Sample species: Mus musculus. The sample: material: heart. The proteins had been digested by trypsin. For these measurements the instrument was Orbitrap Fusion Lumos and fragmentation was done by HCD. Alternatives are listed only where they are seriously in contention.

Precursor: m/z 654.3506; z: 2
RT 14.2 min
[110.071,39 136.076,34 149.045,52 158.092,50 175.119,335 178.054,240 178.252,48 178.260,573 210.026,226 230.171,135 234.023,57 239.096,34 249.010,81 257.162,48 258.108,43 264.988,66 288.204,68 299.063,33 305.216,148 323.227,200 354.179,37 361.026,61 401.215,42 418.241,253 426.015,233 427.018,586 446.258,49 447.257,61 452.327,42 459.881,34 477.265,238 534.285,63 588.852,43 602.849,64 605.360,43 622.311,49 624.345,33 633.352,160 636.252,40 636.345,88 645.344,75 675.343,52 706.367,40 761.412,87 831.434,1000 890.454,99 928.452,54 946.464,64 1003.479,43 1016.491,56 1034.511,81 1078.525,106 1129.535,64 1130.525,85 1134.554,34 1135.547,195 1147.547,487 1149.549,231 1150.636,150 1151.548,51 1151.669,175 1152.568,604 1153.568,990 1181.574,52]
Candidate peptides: {"[TMTpro]-GN[Deamidated]GVQEGSVR": "high"}
Monoisotopic mass: 1306.6802 Da; Backbone bonds with an ion: 8 of 9; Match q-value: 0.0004; Source protein: Mitochondrial coenzyme A transporter SLC25A42 (Slc25a42, Q8R0Y8); Location: 2-11; Organism: Mus musculus; Order not shown by the fragments: G7-S8
Peak annotations:
[110.071,39[?] 136.076,34[?] 149.045,52[?] 158.092,50[y1-NH3] 175.119,335[y1] 178.054,240[?] 178.252,48[?] 178.260,573[?] 210.026,226[?] 230.171,135[?] 234.023,57[?] 239.096,34[?] 249.010,81[?] 257.162,48[y2-NH3] 258.108,43[?] 264.988,66[?] 288.204,68[?] 299.063,33[?] 305.216,148[whole tag] 323.227,200[?] 354.179,37[?] 361.026,61[?] 401.215,42[y4-NH3] 418.241,253[y4] 426.015,233[?] 427.018,586[?] 446.258,49[?] 447.257,61[?] 452.327,42[?] 459.881,34[?] 477.265,238[b2] 534.285,63[b3] 588.852,43[?] 602.849,64[?] 605.360,43[a4] 622.311,49[?] 624.345,33[?] 633.352,160[b4] 636.252,40[?] 636.345,88[?] 645.344,75[precursor-H2O 2+] 675.343,52[y6] 706.367,40[?] 761.412,87[b5] 831.434,1000[y8] 890.454,99[b6] 928.452,54[y9-H2O] 946.464,64[y9] 1003.479,43[?] 1016.491,56[b8-H2O] 1034.511,81[b8] 1078.525,106[?] 1129.535,64[?] 1130.525,85[?] 1134.554,34[?] 1135.547,195[?] 1147.547,487[?] 1149.549,231[?] 1150.636,150[?] 1151.548,51[?] 1151.669,175[?] 1152.568,604[?] 1153.568,990[?] 1181.574,52[?]]